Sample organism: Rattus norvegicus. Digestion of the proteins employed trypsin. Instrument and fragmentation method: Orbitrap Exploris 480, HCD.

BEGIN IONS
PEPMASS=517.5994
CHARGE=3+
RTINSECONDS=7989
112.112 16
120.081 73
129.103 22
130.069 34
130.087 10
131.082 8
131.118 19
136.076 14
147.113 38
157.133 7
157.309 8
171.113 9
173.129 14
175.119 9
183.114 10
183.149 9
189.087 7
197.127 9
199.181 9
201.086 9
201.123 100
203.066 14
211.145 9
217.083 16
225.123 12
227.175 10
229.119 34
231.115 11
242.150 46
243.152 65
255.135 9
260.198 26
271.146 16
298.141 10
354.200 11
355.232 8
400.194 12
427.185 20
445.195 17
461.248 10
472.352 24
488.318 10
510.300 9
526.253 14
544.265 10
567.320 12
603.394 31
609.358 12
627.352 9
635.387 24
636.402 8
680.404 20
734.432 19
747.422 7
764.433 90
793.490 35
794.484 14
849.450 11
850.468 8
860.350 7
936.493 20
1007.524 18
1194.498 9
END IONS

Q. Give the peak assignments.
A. 147.113 y1 +K, 260.198 y2 +L, 472.352 y4 +VL, 603.394 y5 +M, 734.432 y6 +M, 936.493 y8 +SD, 1007.524 y9 +A, 229.119 b2 +DL, 445.195 b4 +DT, 544.265 b5 +V, 129.103 y1-H2O, 130.087 y1-NH3, 427.185 b4-H2O, 526.253 b5-H2O, 201.123 a2

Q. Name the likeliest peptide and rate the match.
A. DLDTVASDMMVLLK
Confidence: 0.99

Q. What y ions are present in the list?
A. y1, y2, y4, y5, y6, y8 and y9.

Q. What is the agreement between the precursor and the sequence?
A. The mass error is +2.1 ppm, as the calculated m/z is 517.5983.

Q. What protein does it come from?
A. Retinoid-inducible serine carboxypeptidase (Scpep1, Q920A6), residues 134 to 147.